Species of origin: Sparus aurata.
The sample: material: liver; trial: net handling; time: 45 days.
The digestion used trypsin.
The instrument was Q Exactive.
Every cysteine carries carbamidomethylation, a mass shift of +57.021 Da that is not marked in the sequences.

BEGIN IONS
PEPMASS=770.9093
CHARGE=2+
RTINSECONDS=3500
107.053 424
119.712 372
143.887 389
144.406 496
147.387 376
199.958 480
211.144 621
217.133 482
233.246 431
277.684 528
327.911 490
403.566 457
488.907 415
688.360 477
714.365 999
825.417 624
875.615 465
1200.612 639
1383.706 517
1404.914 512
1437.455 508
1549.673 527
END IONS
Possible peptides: {"IPFTGSIHGGLQEGK": "90%"}
Intensity explained: 24%
Bonds covered: 4 of 14
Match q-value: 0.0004
From protein: Galectin (LOC115574269, A0A671VTX0)
Species: Sparus aurata
Peak assignments:
- y7, 688.360
- y8, 825.417
- y14++, 714.365
- b2, 211.144